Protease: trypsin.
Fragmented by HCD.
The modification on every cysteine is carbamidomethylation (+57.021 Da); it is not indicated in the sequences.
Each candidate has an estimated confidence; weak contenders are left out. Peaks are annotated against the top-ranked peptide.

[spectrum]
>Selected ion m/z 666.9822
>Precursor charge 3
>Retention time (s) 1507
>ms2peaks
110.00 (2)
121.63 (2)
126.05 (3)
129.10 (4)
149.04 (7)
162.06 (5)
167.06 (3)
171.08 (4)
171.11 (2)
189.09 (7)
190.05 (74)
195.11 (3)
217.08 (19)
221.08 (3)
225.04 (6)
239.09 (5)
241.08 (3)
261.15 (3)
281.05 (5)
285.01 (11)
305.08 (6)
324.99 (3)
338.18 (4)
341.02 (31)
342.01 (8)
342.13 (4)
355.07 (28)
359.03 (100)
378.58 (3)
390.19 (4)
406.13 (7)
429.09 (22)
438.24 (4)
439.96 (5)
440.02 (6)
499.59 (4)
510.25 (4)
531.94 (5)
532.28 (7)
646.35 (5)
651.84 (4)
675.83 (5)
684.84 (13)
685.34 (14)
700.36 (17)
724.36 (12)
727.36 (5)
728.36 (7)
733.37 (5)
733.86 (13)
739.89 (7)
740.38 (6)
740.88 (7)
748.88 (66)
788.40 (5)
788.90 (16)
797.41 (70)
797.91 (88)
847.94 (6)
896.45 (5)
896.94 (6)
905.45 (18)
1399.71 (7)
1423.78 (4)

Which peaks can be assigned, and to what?
| m/z | ion |
|---|---|
| 129.10 | y1-H2O |
| 162.06 | a1 |
| 190.05 | b1 |
| 241.08 | b2-CH4SO |
| 305.08 | b2 |
| 342.13 | b3-CH4SO |
| 390.19 | y3 |
| 406.13 | b3 |
| 531.94 | y13^3 |
| 532.28 | y13^3+i |
| 646.35 | y5 |
| 651.84 | y10^2 |
| 700.36 | y11^2 |
| 739.89 | y12-H2O^2 |
| 740.38 | y12-NH3^2 |
| 740.88 | y12-NH3^2+i |
| 748.88 | y12^2 |
| 788.40 | y13-H2O^2 |
| 788.90 | y13-NH3^2 |
| 797.41 | y13^2 |
| 797.91 | y13^2+i |
| 847.94 | y14^2 |
| 896.45 | y15-H2O^2 |
| 896.94 | y15-NH3^2 |
| 905.45 | y15^2 |
| 1399.71 | y11 |

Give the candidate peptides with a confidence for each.
(ac)-M(ox)DTPPPEERLEKQNEK
Estimated probability: 0.99